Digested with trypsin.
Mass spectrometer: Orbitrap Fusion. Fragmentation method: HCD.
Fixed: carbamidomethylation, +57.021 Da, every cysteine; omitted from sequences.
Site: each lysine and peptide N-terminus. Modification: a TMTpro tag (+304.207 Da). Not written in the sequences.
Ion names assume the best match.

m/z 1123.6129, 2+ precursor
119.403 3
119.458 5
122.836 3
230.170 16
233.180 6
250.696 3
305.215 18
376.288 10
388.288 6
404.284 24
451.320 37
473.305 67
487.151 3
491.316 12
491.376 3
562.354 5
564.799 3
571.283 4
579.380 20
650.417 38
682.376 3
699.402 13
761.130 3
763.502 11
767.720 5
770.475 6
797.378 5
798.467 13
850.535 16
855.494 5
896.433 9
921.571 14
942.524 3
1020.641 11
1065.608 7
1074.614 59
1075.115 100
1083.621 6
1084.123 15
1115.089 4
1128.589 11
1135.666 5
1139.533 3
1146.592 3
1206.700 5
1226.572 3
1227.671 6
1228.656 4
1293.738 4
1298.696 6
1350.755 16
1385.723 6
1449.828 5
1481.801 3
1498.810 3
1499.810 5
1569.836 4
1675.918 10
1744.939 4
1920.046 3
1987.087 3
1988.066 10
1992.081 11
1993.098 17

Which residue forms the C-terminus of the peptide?
K = lysine.

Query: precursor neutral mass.
It is 2245.211 Da, since (m/z − 1.00728) × 2 gives that value.

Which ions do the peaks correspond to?
y1 at 451.320, y2 at 579.380, y3 at 650.417, y4 at 763.502, y5 at 850.535, y6 at 921.571, y7 at 1020.641, y8 at 1135.666, y9 at 1206.700, y10 at 1293.738, y11 at 1350.755, y12 at 1449.828, y14 at 1675.918, b1 at 404.284, b2 at 571.283, b4 at 797.378, b9 at 1226.572, y2-NH3 at 562.354, y15-H3PO4 at 1744.939, b2-H3PO4 at 473.305, b4-H3PO4 at 699.402, b5-H3PO4 at 798.467, b6-H3PO4 at 855.494, b7-H3PO4 at 942.524, b9-H3PO4 at 1128.589, b11-H3PO4 at 1298.696, b12-H3PO4 at 1385.723, b13-H3PO4 at 1498.810, b14-H3PO4 at 1569.836, a1 at 376.288, parent-H3PO4++ at 1074.614, parent-NH3++ at 1115.089, tag ion at 305.215, parent-H3PO4++ iso1 at 1075.115, b13-H3PO4 iso1 at 1499.810

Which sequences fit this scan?
VS(ph)PEVGSADVASIAQK
Reliability: very likely, 90%
Not ruled out: none

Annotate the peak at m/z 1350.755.
The peak at m/z 1350.755 is assigned to y11, which represents the last 11 residues (GSADVASIAQK), charge 1+.